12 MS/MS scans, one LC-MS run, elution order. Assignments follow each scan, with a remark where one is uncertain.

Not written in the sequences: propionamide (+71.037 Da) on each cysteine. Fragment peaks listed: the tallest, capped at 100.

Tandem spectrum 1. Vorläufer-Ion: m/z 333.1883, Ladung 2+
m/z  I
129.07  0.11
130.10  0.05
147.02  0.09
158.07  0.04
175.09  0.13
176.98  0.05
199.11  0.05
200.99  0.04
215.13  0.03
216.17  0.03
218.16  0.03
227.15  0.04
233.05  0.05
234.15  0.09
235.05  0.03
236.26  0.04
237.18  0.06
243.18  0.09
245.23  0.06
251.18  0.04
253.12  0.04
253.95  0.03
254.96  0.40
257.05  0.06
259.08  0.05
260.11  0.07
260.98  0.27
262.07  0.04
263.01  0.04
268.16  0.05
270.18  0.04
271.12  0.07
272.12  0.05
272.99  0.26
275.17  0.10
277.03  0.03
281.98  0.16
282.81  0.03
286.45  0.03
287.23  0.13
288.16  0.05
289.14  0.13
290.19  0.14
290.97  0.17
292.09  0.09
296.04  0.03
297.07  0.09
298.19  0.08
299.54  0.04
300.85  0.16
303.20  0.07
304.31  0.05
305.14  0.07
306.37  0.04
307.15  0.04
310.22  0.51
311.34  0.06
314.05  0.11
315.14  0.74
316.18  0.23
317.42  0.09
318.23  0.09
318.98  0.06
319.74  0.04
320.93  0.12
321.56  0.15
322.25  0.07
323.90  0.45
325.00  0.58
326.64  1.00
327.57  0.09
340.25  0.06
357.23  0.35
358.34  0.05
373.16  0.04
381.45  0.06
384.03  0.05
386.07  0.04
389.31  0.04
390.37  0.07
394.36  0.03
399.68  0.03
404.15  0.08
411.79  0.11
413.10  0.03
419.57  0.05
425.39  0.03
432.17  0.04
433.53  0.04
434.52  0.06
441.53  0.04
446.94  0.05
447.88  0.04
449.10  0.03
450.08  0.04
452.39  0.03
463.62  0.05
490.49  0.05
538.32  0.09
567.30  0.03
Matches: unassigned

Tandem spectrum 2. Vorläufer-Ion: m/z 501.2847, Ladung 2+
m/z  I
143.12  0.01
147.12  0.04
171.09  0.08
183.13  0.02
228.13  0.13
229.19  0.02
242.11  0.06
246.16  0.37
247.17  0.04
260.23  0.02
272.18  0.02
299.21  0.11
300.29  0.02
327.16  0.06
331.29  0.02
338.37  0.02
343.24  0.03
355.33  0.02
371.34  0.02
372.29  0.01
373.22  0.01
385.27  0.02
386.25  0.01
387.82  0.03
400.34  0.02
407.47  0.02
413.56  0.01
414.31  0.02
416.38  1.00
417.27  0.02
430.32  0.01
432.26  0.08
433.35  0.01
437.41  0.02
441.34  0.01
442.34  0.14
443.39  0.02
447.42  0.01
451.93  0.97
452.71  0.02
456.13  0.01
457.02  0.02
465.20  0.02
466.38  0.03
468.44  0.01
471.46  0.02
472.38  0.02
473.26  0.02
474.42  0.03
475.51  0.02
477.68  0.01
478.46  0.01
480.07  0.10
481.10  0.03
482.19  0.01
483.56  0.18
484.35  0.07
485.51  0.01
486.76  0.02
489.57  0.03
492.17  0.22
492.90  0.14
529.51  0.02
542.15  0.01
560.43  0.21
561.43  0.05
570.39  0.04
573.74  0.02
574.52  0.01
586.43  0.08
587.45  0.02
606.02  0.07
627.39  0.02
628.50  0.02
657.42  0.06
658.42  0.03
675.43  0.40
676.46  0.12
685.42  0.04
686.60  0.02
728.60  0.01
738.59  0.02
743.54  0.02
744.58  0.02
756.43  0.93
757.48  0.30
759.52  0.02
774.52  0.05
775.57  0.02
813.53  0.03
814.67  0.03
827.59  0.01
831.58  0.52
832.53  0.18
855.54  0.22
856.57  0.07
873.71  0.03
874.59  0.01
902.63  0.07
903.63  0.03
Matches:
  VAGVDKGEVK, almost certain
Peak assignments:
147.12  y1
171.09  b2
228.13  b3
246.16  y2
299.21  a4
327.16  b4
416.38  y8^2+
432.26  y4
433.35  y4 isotope
442.34  b5
443.39  b5 isotope
451.93  y9^2+
492.17  parent-H2O^2+
560.43  y5
561.43  y5 isotope
570.39  b6
627.39  b7
657.42  y6-H2O
675.43  y6
676.46  y6 isotope
756.43  b8
757.48  b8 isotope
774.52  y7
775.57  y7 isotope
813.53  y8-H2O
831.58  y8
832.53  y8 isotope
855.54  b9
856.57  b9 isotope
902.63  y9
903.63  y9 isotope

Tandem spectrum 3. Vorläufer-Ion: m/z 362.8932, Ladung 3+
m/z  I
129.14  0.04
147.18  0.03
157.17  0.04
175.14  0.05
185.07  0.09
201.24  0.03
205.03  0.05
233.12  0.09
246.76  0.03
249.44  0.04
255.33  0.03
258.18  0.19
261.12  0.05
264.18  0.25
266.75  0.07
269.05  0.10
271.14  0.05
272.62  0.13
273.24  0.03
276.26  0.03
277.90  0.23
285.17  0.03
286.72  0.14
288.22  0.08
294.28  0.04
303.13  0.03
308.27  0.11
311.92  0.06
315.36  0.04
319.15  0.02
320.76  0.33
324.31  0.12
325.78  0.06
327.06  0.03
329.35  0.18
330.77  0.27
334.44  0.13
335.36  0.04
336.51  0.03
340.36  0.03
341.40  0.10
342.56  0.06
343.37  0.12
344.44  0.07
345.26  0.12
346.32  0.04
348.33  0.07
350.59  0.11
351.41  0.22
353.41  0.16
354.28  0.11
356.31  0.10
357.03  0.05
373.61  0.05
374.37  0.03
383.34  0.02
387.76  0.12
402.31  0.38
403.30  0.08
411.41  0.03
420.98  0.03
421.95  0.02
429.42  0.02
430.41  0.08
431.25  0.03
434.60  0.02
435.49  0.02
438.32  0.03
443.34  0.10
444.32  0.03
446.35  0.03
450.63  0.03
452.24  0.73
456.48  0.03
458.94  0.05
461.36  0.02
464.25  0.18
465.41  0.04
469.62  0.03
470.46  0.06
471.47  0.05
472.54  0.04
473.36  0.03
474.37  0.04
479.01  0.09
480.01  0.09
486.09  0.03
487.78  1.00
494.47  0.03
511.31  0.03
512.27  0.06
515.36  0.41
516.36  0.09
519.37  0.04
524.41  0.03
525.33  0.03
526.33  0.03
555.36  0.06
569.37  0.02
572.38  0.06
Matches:
  KKDTVLNIR, more likely than not
Peak assignments:
175.14  y1
258.18  y4^2+
286.72  b5^2+
288.22  y2
343.37  b6^2+
402.31  y3
403.30  y3 isotope
515.36  y4
516.36  y4 isotope
572.38  b5

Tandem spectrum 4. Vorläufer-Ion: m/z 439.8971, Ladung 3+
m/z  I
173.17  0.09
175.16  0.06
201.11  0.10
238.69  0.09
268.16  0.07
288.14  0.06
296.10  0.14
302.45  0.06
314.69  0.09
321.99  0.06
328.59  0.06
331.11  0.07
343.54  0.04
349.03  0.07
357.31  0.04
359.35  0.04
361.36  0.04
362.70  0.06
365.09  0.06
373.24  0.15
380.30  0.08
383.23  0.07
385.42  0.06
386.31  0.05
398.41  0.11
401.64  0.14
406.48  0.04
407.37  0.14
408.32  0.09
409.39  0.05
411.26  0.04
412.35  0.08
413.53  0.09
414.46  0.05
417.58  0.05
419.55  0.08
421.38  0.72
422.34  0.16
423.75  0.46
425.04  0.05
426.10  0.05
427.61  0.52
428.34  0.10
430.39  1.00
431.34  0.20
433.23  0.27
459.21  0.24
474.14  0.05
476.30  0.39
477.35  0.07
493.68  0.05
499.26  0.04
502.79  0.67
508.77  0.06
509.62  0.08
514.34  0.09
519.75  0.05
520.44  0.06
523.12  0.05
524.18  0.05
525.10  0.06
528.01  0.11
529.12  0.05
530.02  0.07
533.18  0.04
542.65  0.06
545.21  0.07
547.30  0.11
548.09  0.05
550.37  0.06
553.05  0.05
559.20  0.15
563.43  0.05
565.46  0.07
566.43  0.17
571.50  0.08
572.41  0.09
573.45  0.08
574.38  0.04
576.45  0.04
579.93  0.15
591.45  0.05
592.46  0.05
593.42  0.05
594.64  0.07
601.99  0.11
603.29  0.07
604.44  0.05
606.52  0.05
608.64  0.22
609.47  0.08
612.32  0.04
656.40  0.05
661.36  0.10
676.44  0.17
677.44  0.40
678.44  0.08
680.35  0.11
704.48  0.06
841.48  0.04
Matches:
  EAISASREDLAR, almost certain
Peak assignments:
173.17  a2
175.16  y1
201.11  b2
296.10  b3-H2O
359.35  y3
373.24  a4 or y10^3+
423.75  y7^2+
459.21  y8^2+
502.79  y9^2+
528.01  b10-H2O^2+
559.20  b6 or y10^2+
572.41  b11^2+
603.29  y5

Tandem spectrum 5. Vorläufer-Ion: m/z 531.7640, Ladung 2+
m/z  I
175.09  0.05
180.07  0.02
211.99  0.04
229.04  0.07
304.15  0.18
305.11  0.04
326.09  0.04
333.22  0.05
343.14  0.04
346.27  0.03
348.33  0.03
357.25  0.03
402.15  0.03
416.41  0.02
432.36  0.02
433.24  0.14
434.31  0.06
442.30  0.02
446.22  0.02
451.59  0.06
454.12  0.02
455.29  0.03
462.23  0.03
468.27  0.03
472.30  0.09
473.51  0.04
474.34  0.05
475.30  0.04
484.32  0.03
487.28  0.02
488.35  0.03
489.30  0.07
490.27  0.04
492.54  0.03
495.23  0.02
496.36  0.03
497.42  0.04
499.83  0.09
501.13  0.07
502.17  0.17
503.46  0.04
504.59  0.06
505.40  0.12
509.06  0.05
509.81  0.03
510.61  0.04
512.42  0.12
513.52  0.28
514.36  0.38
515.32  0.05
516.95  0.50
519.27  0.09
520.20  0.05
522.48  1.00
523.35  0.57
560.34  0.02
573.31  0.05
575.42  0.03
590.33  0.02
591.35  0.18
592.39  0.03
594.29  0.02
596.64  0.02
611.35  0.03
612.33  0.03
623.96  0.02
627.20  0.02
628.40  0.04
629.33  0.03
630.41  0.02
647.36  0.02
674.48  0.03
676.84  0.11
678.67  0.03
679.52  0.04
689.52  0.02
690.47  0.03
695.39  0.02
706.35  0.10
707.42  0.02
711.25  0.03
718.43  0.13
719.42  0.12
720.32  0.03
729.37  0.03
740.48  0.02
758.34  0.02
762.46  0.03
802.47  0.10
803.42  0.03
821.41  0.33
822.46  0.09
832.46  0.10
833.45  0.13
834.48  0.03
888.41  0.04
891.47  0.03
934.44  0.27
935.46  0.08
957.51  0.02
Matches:
  KIDDTWER, highly likely
Peak assignments:
175.09  y1
304.15  y2
357.25  b3
455.29  b4-NH3
472.30  b4
490.27  y3
522.48  parent-H2O^2+
591.35  y4
592.39  y4 isotope
706.35  y5
707.42  y5 isotope
821.41  y6
822.46  y6 isotope
888.41  b7
934.44  y7
935.46  y7 isotope

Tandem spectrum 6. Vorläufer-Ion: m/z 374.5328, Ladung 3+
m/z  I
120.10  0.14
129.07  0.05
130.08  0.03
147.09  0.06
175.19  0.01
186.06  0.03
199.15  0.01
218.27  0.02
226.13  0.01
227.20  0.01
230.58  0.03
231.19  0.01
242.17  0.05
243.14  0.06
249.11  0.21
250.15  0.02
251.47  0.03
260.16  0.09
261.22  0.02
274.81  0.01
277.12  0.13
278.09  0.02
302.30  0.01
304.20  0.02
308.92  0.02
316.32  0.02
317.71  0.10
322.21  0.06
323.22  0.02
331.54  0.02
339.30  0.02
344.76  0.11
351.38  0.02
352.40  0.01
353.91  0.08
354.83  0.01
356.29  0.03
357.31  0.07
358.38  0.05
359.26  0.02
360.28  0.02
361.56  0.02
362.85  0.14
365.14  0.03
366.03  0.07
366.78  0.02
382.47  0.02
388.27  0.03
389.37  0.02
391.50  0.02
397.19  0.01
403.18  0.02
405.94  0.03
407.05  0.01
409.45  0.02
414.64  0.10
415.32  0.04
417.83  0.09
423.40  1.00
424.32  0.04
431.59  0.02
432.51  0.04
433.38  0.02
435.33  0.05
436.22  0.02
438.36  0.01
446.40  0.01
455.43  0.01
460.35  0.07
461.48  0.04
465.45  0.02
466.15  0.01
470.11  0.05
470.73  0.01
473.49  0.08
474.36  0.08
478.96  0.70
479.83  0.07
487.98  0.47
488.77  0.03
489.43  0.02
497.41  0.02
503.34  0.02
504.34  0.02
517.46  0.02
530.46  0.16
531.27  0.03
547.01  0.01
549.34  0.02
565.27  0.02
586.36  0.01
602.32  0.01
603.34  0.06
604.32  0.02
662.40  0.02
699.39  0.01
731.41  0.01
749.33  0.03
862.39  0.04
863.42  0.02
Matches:
  FENKDDILK, almost certain
Peak assignments:
120.10  F immonium
129.07  y1-H2O
147.09  y1
242.17  y2-H2O
243.14  y2-NH3
249.11  a2
260.16  y2
277.12  b2
317.71  b5^2+
414.64  y7-NH3^2+ or y7-H2O^2+
423.40  y7^2+
487.98  y8^2+
603.34  y5
604.32  y5 isotope
749.33  b6
862.39  b7
863.42  b7 isotope

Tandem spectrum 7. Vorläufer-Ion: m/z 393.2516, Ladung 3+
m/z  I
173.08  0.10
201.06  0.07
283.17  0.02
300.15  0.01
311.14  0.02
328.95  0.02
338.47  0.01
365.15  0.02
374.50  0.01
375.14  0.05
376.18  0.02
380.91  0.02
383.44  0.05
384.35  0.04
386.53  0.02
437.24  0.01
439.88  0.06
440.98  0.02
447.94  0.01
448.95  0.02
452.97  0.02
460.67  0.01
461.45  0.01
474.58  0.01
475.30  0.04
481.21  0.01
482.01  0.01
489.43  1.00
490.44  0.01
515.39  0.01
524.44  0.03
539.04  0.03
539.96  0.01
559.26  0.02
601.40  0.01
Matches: unidentified

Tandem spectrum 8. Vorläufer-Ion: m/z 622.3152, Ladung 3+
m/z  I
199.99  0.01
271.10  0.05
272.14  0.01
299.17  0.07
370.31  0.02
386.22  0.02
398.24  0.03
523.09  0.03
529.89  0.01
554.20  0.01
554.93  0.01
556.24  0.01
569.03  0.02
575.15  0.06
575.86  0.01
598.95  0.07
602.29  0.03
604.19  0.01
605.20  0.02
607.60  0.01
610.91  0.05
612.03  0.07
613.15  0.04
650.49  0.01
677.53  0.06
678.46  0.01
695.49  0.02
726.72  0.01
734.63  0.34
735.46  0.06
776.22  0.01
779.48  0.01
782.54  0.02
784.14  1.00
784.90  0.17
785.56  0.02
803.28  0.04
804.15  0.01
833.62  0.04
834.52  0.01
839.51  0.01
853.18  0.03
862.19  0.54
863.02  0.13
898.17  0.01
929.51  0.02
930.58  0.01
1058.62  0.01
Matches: no peptide assigned

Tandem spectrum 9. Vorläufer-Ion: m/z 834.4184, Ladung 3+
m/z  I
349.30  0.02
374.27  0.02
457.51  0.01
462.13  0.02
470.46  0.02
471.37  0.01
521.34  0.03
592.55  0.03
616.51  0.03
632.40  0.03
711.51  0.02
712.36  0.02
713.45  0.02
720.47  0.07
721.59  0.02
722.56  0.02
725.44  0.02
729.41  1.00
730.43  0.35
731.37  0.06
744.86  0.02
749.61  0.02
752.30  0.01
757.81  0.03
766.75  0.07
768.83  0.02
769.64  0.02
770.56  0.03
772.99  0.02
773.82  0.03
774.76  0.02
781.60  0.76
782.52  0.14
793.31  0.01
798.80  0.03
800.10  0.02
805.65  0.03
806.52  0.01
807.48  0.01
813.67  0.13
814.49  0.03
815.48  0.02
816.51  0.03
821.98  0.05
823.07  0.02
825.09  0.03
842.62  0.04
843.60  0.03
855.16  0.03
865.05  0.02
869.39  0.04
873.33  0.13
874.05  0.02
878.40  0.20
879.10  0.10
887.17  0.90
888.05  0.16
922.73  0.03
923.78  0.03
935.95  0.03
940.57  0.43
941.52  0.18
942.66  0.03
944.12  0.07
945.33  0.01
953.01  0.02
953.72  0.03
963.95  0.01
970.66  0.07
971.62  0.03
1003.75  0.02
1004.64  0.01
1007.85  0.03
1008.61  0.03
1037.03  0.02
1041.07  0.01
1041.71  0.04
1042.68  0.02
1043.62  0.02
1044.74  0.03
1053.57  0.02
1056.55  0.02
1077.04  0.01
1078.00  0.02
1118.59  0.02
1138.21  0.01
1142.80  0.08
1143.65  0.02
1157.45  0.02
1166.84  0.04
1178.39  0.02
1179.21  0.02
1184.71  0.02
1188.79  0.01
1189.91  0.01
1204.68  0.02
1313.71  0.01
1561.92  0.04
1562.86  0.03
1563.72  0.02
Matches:
  GIDTTKNPIPFEM[Oxidation]AQIPGPEMAK, about even
  AVDTTKNPIPFEM[Oxidation]AQIPGPEMAK, less likely
More than one peptide fits the precursor and some of the fragments.
Peak assignments (first sequence):
616.51  b6
632.40  y6
711.51  y7-H2O
729.41  y7
766.75  b14^2+
781.60  y14^2+
842.62  y8
922.73  b9-H2O
940.57  b9
941.52  b9 isotope
970.66  y9
971.62  y9 isotope
1007.85  y18^2+
1041.71  y10
1042.68  y10 isotope
1142.80  b21^2+
1178.39  b22^2+
1561.92  y14
1562.86  y14 isotope

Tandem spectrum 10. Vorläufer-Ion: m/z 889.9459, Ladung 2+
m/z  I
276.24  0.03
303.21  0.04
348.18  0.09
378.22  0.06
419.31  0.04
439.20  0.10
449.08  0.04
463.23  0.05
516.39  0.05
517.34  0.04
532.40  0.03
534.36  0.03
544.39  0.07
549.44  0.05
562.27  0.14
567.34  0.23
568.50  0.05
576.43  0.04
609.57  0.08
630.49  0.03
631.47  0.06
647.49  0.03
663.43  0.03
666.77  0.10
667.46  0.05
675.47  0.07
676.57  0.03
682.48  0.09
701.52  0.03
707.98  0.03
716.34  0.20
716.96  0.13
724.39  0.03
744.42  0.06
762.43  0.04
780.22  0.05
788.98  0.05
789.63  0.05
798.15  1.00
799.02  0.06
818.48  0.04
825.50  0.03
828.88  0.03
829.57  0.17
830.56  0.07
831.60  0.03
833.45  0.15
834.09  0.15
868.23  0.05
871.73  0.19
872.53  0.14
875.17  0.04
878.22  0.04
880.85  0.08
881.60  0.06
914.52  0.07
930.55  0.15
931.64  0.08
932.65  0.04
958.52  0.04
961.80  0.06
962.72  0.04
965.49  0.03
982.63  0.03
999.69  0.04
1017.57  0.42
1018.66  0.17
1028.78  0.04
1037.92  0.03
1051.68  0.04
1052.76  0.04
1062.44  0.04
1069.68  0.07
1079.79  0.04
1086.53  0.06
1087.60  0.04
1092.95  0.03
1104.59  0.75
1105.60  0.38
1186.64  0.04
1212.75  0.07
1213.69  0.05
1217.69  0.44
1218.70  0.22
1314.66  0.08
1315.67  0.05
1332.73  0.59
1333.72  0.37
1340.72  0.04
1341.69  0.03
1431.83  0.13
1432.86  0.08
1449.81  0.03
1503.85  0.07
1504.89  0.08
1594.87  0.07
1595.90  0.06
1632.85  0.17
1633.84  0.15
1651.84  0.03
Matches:
  IAYVDLSSTFDKYEK, almost certain
Peak assignments:
276.24  y2
348.18  b3
419.31  a4
439.20  y3
534.36  a5
544.39  b5-H2O
549.44  y4-H2O
562.27  b5
567.34  y4
568.50  y4 isotope
647.49  a6
666.77  y11^2+
675.47  b6
676.57  b6 isotope
682.48  y5
716.34  y12^2+
744.42  b7-H2O
762.43  b7
798.15  y13^2+
829.57  y6
830.56  y6 isotope
833.45  y14^2+
880.85  parent-H2O^2+
930.55  y7
931.64  y7 isotope
1017.57  y8
1018.66  y8 isotope
1086.53  y9-H2O
1104.59  y9
1105.60  y9 isotope
1212.75  b11
1213.69  b11 isotope
1217.69  y10
1218.70  y10 isotope
1314.66  y11-H2O
1332.73  y11
1333.72  y11 isotope
1340.72  b12
1341.69  b12 isotope
1431.83  y12
1432.86  y12 isotope
1503.85  b13
1504.89  b13 isotope
1594.87  y13
1595.90  y13 isotope
1632.85  b14
1633.84  b14 isotope

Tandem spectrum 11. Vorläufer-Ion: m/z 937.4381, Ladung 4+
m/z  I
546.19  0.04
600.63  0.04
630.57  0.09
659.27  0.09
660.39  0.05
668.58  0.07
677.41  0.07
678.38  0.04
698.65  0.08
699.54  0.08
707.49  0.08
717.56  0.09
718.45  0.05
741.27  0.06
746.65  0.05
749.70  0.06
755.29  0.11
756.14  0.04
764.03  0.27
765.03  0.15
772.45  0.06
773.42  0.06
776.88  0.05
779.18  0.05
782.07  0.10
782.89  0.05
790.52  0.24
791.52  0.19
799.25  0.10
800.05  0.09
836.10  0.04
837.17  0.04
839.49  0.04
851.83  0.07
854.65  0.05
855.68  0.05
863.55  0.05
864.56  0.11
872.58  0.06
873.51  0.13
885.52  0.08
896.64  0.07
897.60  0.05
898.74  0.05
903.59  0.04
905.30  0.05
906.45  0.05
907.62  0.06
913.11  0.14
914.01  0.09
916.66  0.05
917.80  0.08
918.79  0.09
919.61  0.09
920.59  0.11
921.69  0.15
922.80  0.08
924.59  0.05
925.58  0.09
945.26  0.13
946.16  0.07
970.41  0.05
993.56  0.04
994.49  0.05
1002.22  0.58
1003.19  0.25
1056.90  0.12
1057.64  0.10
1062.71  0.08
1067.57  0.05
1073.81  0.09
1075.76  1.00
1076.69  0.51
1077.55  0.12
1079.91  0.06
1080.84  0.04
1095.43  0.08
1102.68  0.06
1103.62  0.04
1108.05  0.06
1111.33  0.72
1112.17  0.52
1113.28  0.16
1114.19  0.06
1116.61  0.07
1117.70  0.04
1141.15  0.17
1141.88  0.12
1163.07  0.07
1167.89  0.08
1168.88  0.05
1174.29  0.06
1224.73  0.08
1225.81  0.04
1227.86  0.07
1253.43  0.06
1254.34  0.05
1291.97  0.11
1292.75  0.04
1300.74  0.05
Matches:
  YYHVNADMTFGNLAFNPDDYHAAVDEVIAAM[Oxidation]KK, almost certain
Peak assignments:
630.57  y17^3+
659.27  b5-H2O or y6-H2O
707.49  b12^2+
717.56  y19^3+
764.03  b13^2+
918.79  y25^3+
945.26  y17^2+
994.49  b8
1002.22  y18^2+
1075.76  y19^2+
1095.43  b9
1111.33  y20^2+
1141.15  y31^3+
1224.73  y22^2+

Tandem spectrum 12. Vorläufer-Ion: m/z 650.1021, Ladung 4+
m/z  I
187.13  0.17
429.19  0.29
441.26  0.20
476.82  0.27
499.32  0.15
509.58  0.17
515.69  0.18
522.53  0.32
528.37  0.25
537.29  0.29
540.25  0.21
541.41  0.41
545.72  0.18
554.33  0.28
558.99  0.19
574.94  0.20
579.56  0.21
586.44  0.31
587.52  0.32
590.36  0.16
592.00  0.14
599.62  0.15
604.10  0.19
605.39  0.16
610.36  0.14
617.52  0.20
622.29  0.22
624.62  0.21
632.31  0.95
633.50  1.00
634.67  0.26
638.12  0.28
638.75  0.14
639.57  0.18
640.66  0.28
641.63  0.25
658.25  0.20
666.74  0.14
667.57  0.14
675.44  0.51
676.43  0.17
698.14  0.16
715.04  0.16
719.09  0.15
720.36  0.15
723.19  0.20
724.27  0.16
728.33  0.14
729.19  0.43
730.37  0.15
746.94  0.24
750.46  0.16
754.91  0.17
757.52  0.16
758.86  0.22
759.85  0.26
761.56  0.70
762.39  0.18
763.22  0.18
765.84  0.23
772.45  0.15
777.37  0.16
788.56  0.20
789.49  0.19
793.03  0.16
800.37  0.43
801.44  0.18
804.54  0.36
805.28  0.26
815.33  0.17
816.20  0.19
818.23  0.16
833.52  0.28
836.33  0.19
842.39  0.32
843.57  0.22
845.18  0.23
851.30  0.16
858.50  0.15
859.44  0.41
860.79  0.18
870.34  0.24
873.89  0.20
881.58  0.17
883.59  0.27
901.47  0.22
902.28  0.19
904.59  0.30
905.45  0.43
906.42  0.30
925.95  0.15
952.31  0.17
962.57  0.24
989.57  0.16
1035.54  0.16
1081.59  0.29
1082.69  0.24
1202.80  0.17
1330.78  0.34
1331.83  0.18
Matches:
  IVDILVNNAEPVEFGQALFLVEPA, highly likely
Peak assignments:
187.13  y2
441.26  b4
528.37  y5
541.41  b10^2+
554.33  b5
639.57  b12^2+
675.44  y6
676.43  y6 isotope
750.46  b7-NH3
777.37  b14^2+
788.56  y7
859.44  y8
881.58  b8
905.45  b17^2+
1035.54  b19^2+
1081.59  b10
1082.69  b10 isotope

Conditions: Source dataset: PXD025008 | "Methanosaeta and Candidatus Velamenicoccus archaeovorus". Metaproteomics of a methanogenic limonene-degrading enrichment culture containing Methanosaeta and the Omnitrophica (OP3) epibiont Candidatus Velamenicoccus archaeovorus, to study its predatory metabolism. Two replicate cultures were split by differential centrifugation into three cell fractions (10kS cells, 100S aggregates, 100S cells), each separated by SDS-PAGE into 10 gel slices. Sample conditions: run type: fraction series; organism: Methanosaeta and Candidatus Velamenicoccus archaeovorus (enrichment culture); material: cells; medium: methanogenic medium with limonene as carbon source; fraction: gel slice 10. Proteolysis was carried out with trypsin. Fragmentation: CID; instrument: LTQ Orbitrap Velos. Fragment m/z values are accurate only to about 0.5.